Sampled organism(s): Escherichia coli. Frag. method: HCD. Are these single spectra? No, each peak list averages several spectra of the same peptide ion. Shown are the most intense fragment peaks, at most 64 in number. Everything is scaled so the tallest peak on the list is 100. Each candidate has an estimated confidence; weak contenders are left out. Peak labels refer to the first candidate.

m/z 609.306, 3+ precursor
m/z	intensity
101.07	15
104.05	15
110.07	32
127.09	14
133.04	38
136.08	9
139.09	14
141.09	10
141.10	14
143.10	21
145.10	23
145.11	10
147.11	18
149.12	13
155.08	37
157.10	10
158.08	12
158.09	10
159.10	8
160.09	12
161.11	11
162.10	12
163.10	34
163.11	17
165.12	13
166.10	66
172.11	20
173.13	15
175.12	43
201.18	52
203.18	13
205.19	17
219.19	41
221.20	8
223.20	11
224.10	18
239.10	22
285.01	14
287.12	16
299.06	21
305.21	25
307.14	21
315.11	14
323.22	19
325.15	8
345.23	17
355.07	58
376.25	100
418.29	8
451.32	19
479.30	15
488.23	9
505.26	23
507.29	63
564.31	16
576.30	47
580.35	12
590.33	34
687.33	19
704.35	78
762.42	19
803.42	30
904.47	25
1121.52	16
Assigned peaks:
175.12,y1
345.23,y3
505.26,y4
576.30,y5
704.35,y6
803.42,y7
904.47,y8
1121.52,y10
376.25,b1
507.29,b2
762.42,b5
158.09,y1-NH3
488.23,y4-NH3
687.33,y6-NH3
590.33,b3-H2O
479.30,a2
580.35,a3
315.11,internal PGC[+57.0215]
101.07,imm Q
104.05,imm M
133.04,imm C(cam)
305.21,whole tag
Candidate: [+304.2054]-AMTPGC[+57.0215]TVQAC[+57.0215]GLR
P(correct): 99%
PTMs: an iTRAQ 8-plex tag on the N-terminus, carbamidomethylation on C6 and carbamidomethylation on C11; Chemical formula: C67[13C]7H128N23[15N]O23S3; Calculated monoisotopic mass: 1824.8951 Da; Cleavages seen: 11 of 13; From protein: Peroxiredoxin Bcp (bcp, P0AE52); Protein positions: 41-54; Organism: Escherichia coli